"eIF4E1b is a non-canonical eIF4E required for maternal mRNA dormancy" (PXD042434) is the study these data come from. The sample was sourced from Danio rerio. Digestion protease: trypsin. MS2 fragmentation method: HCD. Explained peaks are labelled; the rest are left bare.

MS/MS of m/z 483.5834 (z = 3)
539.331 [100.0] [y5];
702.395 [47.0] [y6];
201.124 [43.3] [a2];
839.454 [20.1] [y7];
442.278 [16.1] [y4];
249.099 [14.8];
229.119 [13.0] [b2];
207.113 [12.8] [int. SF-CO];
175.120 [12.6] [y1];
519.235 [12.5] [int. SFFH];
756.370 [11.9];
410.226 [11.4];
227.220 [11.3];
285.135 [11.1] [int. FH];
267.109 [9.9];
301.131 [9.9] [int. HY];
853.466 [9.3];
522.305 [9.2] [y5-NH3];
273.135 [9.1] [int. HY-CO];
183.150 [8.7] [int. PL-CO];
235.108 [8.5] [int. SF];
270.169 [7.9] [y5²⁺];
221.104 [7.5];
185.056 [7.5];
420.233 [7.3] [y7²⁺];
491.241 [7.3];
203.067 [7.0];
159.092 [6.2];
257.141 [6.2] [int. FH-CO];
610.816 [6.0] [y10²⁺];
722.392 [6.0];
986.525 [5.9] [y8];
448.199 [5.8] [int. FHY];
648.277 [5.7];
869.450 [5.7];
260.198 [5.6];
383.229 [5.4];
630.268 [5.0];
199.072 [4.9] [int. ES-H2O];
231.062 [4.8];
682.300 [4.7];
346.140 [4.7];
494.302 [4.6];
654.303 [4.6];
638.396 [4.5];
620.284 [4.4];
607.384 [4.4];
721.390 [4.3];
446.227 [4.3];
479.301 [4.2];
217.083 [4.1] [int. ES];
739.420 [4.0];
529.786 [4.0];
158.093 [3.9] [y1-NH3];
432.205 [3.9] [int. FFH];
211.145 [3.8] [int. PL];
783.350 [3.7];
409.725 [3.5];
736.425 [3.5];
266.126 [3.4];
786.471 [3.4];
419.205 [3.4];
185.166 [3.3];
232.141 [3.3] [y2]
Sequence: VESFFHYPPLGR
Conf.: secure, 99%
Mods: none
Chemical formula: C70H97N17O17
Monoisotopic mass: 1447.7248 Da
Mass error: +2.4 ppm
Matched intensity: 64%
Bonds covered: 8 of 11
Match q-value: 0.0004
Protein: Elongation factor 1-alpha (eef1a1l3, Q7ZWA1)
Location: 437-448
Organism: Danio rerio
Observed mass: 1447.728 Da
Order taken from the database: V1-E2, S3-F4, P9-L10